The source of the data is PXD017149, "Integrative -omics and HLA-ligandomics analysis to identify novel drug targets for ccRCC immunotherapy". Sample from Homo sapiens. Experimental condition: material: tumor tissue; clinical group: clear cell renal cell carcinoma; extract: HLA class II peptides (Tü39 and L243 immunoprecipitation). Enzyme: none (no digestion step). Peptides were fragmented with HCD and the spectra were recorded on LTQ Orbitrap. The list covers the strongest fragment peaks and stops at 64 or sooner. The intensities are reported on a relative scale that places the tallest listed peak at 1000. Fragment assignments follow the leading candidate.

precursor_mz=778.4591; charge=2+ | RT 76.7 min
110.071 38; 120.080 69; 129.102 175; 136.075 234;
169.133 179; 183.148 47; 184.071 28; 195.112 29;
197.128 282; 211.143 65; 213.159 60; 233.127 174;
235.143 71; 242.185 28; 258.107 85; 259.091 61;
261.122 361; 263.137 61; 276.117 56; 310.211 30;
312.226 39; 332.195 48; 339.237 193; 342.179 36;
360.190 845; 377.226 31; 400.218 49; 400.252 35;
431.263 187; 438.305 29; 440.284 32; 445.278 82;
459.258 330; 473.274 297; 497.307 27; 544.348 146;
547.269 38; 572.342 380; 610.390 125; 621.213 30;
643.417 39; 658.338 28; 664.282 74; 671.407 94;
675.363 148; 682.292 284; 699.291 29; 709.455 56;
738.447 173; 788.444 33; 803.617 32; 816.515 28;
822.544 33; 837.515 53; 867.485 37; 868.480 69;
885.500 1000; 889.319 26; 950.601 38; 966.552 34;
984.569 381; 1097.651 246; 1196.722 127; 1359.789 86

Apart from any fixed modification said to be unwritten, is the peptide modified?
No.

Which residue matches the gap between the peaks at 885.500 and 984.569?
Spacing 99.069 -> valine (V), residue mass 99.068.

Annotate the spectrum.
276.117 y2 +QE, 547.269 y5 +TGL, 675.363 y6 +K, 788.444 y7 +L, 885.500 y8 +P, 984.569 y9 +V, 1097.651 y10 +I, 1196.722 y11 +V, 1359.789 y12 +Y, 197.128 b2 +VP, 360.190 b3 +Y, 459.258 b4 +V, 572.342 b5 +I, 671.407 b6 +V, 258.107 y2-H2O, 259.091 y2-NH3, 658.338 y6-NH3, 867.485 y8-H2O, 868.480 y8-NH3, 966.552 y9-H2O, 342.179 b3-H2O, 169.133 a2, 332.195 a3, 431.263 a4, 544.348 a5, 643.417 a6, 183.148 int(PL-CO), 211.143 int(PL), 213.159 int(VI), 233.127 int(PY-CO), 235.143 int(YV-CO), 242.185 int(LK), 261.122 int(PY), 263.137 int(YV), 310.211 int(IVP), 312.226 int(VIV), 339.237 int(PLK), 400.218 int(TGLQ), 400.252 int(LKTG), 438.305 int(VPLK), 440.284 int(PLKT), 473.274 int(PYVI), 497.307 int(PLKTG), 610.390 int(PLKTGL), 136.075 imm(Y)

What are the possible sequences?
VPYVIVPLKTGLQE
Estimated probability: 99%
Not ruled out: none close

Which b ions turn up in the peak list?
b2, b3, b4, b5 and b6.

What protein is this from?
Complement C3 (C3, P01024), residues 896 to 909.